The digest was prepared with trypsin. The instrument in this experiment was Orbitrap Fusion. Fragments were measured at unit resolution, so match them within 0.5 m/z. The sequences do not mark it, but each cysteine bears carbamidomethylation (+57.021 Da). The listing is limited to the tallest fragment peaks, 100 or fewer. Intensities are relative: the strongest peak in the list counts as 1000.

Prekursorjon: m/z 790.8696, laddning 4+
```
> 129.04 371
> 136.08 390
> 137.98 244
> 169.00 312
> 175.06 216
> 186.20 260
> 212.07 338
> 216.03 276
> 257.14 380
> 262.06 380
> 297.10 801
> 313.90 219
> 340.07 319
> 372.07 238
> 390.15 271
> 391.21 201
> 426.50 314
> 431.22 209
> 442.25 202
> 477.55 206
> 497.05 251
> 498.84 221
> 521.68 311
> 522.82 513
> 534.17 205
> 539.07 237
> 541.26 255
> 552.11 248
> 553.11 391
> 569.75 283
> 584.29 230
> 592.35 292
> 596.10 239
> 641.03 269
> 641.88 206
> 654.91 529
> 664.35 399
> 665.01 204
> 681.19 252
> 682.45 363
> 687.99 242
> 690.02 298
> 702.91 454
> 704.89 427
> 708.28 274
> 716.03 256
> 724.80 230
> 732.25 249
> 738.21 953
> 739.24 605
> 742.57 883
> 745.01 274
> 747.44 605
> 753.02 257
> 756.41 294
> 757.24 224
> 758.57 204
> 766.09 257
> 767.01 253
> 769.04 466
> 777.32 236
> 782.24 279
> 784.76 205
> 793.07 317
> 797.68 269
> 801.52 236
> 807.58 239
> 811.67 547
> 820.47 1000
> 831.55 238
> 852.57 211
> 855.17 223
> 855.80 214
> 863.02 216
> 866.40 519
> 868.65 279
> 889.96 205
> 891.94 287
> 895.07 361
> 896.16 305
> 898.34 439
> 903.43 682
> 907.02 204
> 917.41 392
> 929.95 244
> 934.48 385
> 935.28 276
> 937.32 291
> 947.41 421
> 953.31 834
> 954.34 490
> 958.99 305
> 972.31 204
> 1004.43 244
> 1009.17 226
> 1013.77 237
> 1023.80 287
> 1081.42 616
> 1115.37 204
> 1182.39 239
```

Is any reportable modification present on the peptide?
No modification to report.

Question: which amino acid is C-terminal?
R, that is, arginine.

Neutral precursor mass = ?
Applying (m/z − 1.00728) × 4 yields 3159.449 Da.

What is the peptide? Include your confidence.
QGQEGGYQQRPPGQQPNQTQSQGQYQSR
Match confidence: 99%

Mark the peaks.
  136.08 immonium Y
  169.00 b2-NH3
  175.06 y1
  262.06 y2
  372.07 y3-H2O
  390.15 y3
  541.26 y9^2
  553.11 y4
  681.19 y5
  738.21 y6
  756.41 b14^2
  820.47 b15^2
  866.40 y7
  953.31 y8
  954.34 y8 isotope
  1081.42 y9
  1115.37 b10-NH3
  1182.39 y10

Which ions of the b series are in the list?
b14 and b15.

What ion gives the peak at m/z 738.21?
m/z 738.21: y6, the last 6 residues (GQYQSR), charge 1+.